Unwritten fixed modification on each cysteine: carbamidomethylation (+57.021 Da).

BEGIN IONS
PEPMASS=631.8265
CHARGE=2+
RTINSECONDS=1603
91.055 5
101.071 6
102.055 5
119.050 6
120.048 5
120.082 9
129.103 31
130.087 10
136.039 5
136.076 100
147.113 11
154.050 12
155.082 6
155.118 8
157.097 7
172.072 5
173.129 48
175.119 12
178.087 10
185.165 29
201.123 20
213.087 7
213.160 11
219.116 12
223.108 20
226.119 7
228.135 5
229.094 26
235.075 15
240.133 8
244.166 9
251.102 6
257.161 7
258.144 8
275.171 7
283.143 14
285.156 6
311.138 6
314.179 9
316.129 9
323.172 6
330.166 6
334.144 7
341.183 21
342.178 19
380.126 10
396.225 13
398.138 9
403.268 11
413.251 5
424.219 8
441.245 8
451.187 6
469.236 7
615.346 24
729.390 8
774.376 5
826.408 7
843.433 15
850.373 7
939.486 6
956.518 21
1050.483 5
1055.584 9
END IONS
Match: SLEAAVDVSM[Oxidation]PK (confidence 70%)
Precursor neutral mass: 1261.638 Da
Assigned peaks: y1 = 147.113 | y2 = 244.166 | b2 = 201.123 | b3 = 330.166 | y1-H2O = 129.103 | y1-NH3 = 130.087 | y7-NH3 = 774.376 | a2 = 173.129 | immonium E = 102.055
Likely interfering peptide: YSM[Oxidation]VGGNLVINNPDKQK (3+), giving b2 = 251.102 | y2 = 275.171 | b3 = 398.138 | y3 = 403.268 | y5 = 615.346 | y6 = 729.390 | y7 = 843.433 | y8 = 956.518 | y9 = 1055.584

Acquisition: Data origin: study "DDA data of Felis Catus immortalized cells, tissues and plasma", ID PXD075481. Material from Felis catus was analysed. Experimental condition: material: brain tissue; health: healthy. Digestion enzyme: trypsin. Instrument = Q Exactive HF; fragmentation = HCD.